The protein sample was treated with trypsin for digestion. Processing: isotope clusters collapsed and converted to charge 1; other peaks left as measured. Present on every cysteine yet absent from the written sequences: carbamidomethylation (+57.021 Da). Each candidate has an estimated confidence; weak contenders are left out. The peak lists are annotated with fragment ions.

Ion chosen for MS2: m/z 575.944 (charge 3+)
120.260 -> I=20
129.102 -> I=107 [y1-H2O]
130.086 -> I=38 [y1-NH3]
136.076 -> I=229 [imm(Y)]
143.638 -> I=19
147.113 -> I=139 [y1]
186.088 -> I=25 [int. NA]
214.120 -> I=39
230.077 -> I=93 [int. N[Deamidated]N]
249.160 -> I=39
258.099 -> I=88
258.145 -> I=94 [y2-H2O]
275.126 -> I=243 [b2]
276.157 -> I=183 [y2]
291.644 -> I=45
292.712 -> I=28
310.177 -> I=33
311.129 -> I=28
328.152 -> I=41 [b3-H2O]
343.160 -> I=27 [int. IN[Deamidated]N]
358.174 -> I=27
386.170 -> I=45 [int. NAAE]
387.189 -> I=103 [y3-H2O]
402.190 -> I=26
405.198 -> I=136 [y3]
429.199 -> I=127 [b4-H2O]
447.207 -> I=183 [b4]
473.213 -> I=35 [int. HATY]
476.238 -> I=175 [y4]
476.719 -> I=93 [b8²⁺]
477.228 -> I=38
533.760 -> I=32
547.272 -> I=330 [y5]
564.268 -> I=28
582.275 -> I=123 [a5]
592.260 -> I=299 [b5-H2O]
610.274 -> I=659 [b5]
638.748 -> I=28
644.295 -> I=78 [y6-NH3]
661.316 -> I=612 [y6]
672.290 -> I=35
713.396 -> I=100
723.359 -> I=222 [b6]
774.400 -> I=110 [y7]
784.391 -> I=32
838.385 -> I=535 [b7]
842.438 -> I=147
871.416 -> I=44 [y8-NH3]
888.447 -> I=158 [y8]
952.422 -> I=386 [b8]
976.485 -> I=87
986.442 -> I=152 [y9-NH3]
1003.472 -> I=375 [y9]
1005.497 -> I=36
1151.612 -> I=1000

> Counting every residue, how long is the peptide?
Its length is 15 residues.

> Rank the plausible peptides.
HHATYIN[Deamidated]NLNAAEEK
Confidence: 0.98
Competing matches: none

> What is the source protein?
Superoxide dismutase (LOC118271586, A0A9R0D7K3, Spodoptera frugiperda), residues 46 to 60; the same sequence is also encoded elsewhere (other genes: 2).

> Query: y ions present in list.
y1, y2, y3, y4, y5, y6, y7, y8 and y9.

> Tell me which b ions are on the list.
b2, b4, b5, b6, b7 and b8.

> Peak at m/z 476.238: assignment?
Identity of m/z 476.238: y4 - the last 4 residues (AEEK), charge 1+.